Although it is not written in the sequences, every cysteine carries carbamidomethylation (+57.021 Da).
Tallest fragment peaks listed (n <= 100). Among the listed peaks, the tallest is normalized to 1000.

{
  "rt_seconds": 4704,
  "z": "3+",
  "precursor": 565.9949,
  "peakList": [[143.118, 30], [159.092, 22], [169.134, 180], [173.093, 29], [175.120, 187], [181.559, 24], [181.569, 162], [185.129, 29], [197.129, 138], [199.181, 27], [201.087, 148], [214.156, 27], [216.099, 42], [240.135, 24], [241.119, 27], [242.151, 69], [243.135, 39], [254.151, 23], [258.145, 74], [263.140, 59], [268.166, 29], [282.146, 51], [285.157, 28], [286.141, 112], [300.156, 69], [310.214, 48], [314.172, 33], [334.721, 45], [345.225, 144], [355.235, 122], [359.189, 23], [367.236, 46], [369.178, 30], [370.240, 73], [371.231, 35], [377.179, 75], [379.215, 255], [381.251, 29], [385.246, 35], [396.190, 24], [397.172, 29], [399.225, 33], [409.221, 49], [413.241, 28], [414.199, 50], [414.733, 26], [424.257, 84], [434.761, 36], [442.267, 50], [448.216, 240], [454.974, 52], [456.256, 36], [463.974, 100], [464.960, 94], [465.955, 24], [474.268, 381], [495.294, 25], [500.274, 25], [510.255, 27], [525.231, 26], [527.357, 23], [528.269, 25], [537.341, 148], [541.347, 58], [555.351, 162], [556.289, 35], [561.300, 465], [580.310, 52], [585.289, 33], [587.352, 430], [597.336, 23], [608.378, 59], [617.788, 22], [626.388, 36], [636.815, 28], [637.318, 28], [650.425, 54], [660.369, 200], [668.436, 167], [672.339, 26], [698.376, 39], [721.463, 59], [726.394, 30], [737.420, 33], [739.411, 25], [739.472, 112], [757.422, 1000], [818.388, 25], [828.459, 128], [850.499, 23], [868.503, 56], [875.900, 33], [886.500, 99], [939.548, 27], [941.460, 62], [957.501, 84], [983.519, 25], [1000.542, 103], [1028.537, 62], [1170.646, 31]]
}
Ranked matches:
* K(ac)ALSILAEAPVLASDR, 98%
Mods: acetylation on K1 | Theoretical neutral mass: 1694.9567 Da | Backbone bonds with an ion: 13 of 15 | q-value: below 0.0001 | Precursor neutral mass: 1694.963 Da
Fragment matches: a1 at 143.118; int. PV-CO at 169.134; int. AE-CO at 173.093; y1 at 175.120; int. AL at 185.129; int. PV at 197.129; int. AE at 201.087; a2 at 214.156; y4-NH3++ at 216.099; b2 at 242.151; int. APV at 268.166; int. PVL at 310.214; int. LAE at 314.172; b6++ at 334.721; b3 at 355.235; int. AEAP at 369.178; b7++ at 370.240; int. VLAS at 371.231; y3 at 377.179; y7++ at 379.215; int. APVL at 381.251; int. ALSI at 385.246; y8++ at 414.733; b4-H2O at 424.257; b8++ at 434.761; b4 at 442.267; y4 at 448.216; a5 at 527.357; b5-H2O at 537.341; b5 at 555.351; y5 at 561.300; b6-H2O at 650.425; y6 at 660.369; b6 at 668.436; b7-H2O at 721.463; y7-H2O at 739.411; b7 at 739.472; y7 at 757.422; y8 at 828.459; b8-H2O at 850.499; b9 at 939.548; y9 at 957.501; y10 at 1028.537

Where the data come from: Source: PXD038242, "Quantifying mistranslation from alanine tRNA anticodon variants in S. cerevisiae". Species of origin: Saccharomyces cerevisiae. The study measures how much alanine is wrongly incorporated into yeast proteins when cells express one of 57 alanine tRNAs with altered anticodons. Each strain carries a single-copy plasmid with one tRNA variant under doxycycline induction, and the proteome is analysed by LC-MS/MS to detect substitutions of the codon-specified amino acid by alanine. The sample: material: cells; medium: medium lacking leucine and uracil. Digest: trypsin. Measured on Orbitrap Eclipse (HCD).